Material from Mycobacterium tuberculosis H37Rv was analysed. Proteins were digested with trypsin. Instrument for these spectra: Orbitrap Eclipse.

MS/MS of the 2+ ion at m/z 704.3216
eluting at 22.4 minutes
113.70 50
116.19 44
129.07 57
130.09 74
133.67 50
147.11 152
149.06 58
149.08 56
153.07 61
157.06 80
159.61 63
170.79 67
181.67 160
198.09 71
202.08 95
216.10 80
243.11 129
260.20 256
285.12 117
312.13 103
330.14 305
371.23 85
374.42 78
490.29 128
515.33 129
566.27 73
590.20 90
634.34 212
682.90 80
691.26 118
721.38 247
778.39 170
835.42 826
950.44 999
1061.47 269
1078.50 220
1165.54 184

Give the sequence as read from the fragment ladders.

The precursor has m/z 704.3216 and charge 2+, which gives a neutral mass of 1406.629 Da.

Beginning at water plus a proton (19.018), read the y ions from the C-terminus:
y1 147.11: +128.09 = K
y2 260.20: +113.09 = L/I
y4 490.29: +230.09 = a gap consistent with E + T, or M + V
y6 634.34: +144.05 = a gap consistent with G + S
y7 721.38: +87.04 = S
y8 778.39: +57.01 = G
y9 835.42: +57.03 = G
y10 950.44: +115.02 = D
y11 1078.50: +128.06 = Q
y12 1165.54: +87.04 = S
MH+ - last y ion: 242.10 = a gap consistent with N + Q

Starting from a proton (1.007), the b series reads from the N-terminus:
b? 129.07: +128.06 = a gap consistent with Q, or A + G
b? 243.11: +114.04 = N
b? 330.14: +87.03 = S

These steps get as far as [gap 128.06]NSQDGGS[gap 144.05][gap 230.09]LK, leaving the gaps open. Each L may be isoleucine.

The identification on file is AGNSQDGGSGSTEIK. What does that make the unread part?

- AG: calculated 128.059, observed 128.06
- GS: calculated 144.053, observed 144.05
- TE: calculated 230.090, observed 230.09
Whole peptide: calculated 1406.627 Da, measured 1406.629.

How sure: very high
Interpreted peaks: 147.11 y1 | 260.20 y2 | 490.29 y4 | 634.34 y6 | 721.38 y7 | 778.39 y8 | 835.42 y9 | 950.44 y10 | 1078.50 y11 | 1165.54 y12 | 129.07 b2 | 243.11 b3 | 330.14 b4 | 130.09 y1-NH3 | 371.23 y3-H2O | 1061.47 y11-NH3 | 312.13 b4-H2O | 198.09 int. SQ-H2O | 202.08 int. NS | 216.10 int. SQ